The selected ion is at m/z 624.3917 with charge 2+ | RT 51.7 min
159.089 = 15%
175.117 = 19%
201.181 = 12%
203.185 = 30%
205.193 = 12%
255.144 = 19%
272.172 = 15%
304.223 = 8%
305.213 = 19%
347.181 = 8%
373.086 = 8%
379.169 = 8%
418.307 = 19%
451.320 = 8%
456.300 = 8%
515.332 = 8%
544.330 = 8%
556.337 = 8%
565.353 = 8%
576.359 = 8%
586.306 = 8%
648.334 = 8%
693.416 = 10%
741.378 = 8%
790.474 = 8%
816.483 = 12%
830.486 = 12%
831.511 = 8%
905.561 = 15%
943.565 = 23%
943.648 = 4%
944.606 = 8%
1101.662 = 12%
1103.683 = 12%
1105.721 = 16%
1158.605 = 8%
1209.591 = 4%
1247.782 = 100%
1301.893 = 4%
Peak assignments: y1 175.117; y2 272.172; y4 456.300; y7 830.486; b2 565.353; b3 693.416; b5 905.561; y2-NH3 255.144; intact tag 305.213
Proposed sequence: [iTRAQ8plex]-LFQVLAPR (99%)
Mods: an iTRAQ 8-plex tag on the N-terminus
Precursor error: -1.3 ppm
Bond coverage: 7 of 7
Source protein: Large ribosomal subunit protein bL17m (MRPL17, Q9NRX2)
Position in protein: 89-96
Species: Homo sapiens

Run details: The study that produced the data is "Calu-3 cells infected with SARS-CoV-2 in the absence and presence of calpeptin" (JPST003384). Sample source (organism): Homo sapiens. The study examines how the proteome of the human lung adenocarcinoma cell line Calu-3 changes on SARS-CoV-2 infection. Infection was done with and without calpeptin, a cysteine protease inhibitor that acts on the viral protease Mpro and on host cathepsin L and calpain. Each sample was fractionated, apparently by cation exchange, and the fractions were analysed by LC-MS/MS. Protein cleavage by trypsin. What were the spectra measured on? TripleTOF 5600.